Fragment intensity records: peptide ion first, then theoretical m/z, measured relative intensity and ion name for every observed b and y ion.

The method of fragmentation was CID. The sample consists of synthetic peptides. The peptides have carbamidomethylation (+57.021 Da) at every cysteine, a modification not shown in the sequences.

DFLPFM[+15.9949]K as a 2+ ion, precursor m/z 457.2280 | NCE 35
<pre>
147.1128;12 "y1"
263.1026;329 "b2"
269.6383;9 "y4^2"
294.1482;11 "y2"
326.1804;35 "y5^2"
376.1867;259 "b3"
399.7146;20 "y6^2"
441.2166;38 "y3"
473.2395;6 "b4"
538.2694;999 "y4"
620.3079;9 "b5"
651.3535;451 "y5"
767.3433;47 "b6"
798.4219;4 "y6"
</pre>

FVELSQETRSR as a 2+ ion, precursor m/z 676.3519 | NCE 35
<pre>
247.1441;140 "b2"
262.1510;62 "y2"
324.6748;14 "y5^2"
376.1867;164 "b3"
388.7041;21 "y6^2"
418.2521;30 "y3"
432.2201;79 "y7^2"
488.7621;999 "y8^2"
489.2708;999 "b4"
519.2997;267 "y4"
545.7800;16 "b9^2"
553.2834;207 "y9^2"
576.3028;58 "b5"
589.2960;39 "b10^2"
602.8177;86 "y10^2"
648.3423;490 "y5"
704.3614;16 "b6"
776.4009;51 "y6"
833.4039;42 "b7"
863.4330;111 "y7"
934.4517;23 "b8"
976.5170;47 "y8"
1090.5527;86 "b9"
1105.5596;44 "y9"
1177.5848;108 "b10"
1204.6281;18 "y10"
</pre>

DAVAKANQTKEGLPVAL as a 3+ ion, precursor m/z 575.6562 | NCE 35
<pre>
187.0713;11 "b2"
203.1390;58 "y2"
243.1396;1 "b5^2"
286.1397;16 "b3"
302.2074;2 "y3"
357.1768;7 "b4"
399.2602;103 "y4"
413.7553;1 "y8^2"
450.2327;3 "b9^2"
464.2791;1 "y9^2"
485.2718;6 "b5"
512.3442;5 "y5"
514.2802;11 "b10^2"
528.3084;1 "y10^2"
556.3090;14 "b6"
569.3657;6 "y6"
585.3299;1 "y11^2"
607.3122;14 "b12^2"
620.8484;4 "y12^2"
663.8542;363 "b13^2"
670.3519;6 "b7"
684.8959;5 "y13^2"
698.4083;8 "y7"
712.3806;17 "b14^2"
720.4145;96 "y14^2"
761.9149;827 "b15^2"
769.9487;94 "y15^2"
797.4334;999 "b16^2"
798.4105;201 "b8"
805.4672;1 "y16^2"
826.5033;5 "y8"
899.4581;10 "b9"
927.5510;4 "y9"
1027.5531;1 "b10"
1156.5957;1 "b11"
1213.6172;1 "b12"
1326.7012;1 "b13"
</pre>

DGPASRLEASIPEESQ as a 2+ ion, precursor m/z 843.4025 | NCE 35
<pre>
270.1085;1 "b3"
341.1456;1 "b4"
363.1510;12 "y3"
428.1776;1 "b5"
492.1936;1 "y4"
549.2829;1 "b11^2"
584.2787;8 "b6"
589.2464;819 "y5"
597.8093;1 "b12^2"
662.3306;1 "b13^2"
673.3333;2 "y12^2"
697.3628;18 "b7"
702.3304;49 "y6"
708.8519;1 "y13^2"
726.8519;14 "b14^2"
757.3783;10 "y14^2"
770.3679;41 "b15^2"
785.8890;21 "y15^2"
789.3625;58 "y7"
826.4053;65 "b8"
860.3996;25 "y8"
897.4424;75 "b9"
984.4745;49 "b10"
989.4422;10 "y9"
1097.5586;999 "b11"
1102.5262;6 "y10"
1194.6113;4 "b12"
1258.6273;2 "y11"
1323.6539;15 "b13"
1345.6594;5 "y12"
1416.6965;1 "y13"
1452.6965;24 "b14"
1539.7285;12 "b15"
</pre>

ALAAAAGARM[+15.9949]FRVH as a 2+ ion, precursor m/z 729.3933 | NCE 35
<pre>
255.1452;52 "y2"
256.1656;63 "b3"
327.2027;45 "b4"
398.2398;143 "b5"
411.2463;55 "y3"
469.2769;177 "b6"
495.2585;90 "y8^2"
526.2984;322 "b7"
530.7771;133 "y9^2"
558.3147;285 "y4"
566.2957;73 "y10^2"
597.3355;347 "b8"
602.3244;659 "b12^2"
651.8586;999 "b13^2"
705.3501;403 "y5"
753.4366;132 "b9"
861.4512;40 "y6"
900.4720;99 "b10"
932.4883;14 "y7"
1060.5469;18 "y9"
1131.5840;34 "y10"
1202.6211;24 "y11"
1203.6415;59 "b12"
1273.6582;15 "y12"
1302.7100;250 "b13"
</pre>